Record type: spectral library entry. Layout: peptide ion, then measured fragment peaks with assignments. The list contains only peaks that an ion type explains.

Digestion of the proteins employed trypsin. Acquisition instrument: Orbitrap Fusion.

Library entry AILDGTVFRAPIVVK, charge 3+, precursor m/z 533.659
mz=707.9250, RelativeIntensity=100.0, assignment=y13^2
mz=157.1334, RelativeIntensity=50.4, assignment=a2
mz=651.3834, RelativeIntensity=36.8, assignment=y12^2
mz=593.8695, RelativeIntensity=26.3, assignment=y11^2
mz=185.1283, RelativeIntensity=15.3, assignment=b2
mz=246.1812, RelativeIntensity=9.2, assignment=y2
mz=147.1126, RelativeIntensity=8.9, assignment=y1
mz=345.2493, RelativeIntensity=3.1, assignment=y3
mz=698.9183, RelativeIntensity=3.0, assignment=y13-H2O^2
mz=929.5865, RelativeIntensity=2.2, assignment=y8
mz=642.3766, RelativeIntensity=1.7, assignment=y12-H2O^2
mz=229.1183, RelativeIntensity=1.7, assignment=internal LD
mz=764.4648, RelativeIntensity=1.6, assignment=y14^2
mz=668.3846, RelativeIntensity=1.4, assignment=b13-H2O^2
mz=565.3599, RelativeIntensity=1.3, assignment=y10^2
mz=201.1235, RelativeIntensity=1.2, assignment=internal TV
mz=228.1707, RelativeIntensity=1.0, assignment=y2-H2O
mz=555.3849, RelativeIntensity=1.0, assignment=y5
mz=1186.7247, RelativeIntensity=1.0, assignment=y11
Probability correct: 99%

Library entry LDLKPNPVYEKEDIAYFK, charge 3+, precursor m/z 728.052
mz=856.9292, RelativeIntensity=100.0, assignment=y14^2
mz=681.3914, RelativeIntensity=35.5, assignment=b6
mz=1305.6357, RelativeIntensity=35.5, assignment=y10
mz=751.3861, RelativeIntensity=31.2, assignment=y12^2
mz=201.1228, RelativeIntensity=29.6, assignment=a2
mz=885.4384, RelativeIntensity=23.0, assignment=y7
mz=653.3206, RelativeIntensity=20.2, assignment=y10^2
mz=229.1175, RelativeIntensity=20.2, assignment=b2
mz=920.9784, RelativeIntensity=19.6, assignment=y15^2
mz=848.4172, RelativeIntensity=18.1, assignment=y14-NH3^2
mz=294.1806, RelativeIntensity=17.5, assignment=y2
mz=641.3636, RelativeIntensity=17.1, assignment=y5
mz=944.9861, RelativeIntensity=14.9, assignment=b16^2
mz=1142.5698, RelativeIntensity=13.4, assignment=y9
mz=756.3879, RelativeIntensity=13.2, assignment=y6
mz=389.7246, RelativeIntensity=10.5, assignment=b7^2
mz=877.5165, RelativeIntensity=10.1, assignment=b8
mz=457.2390, RelativeIntensity=8.5, assignment=y3
mz=507.2700, RelativeIntensity=6.9, assignment=y8^2
Probability correct: 99%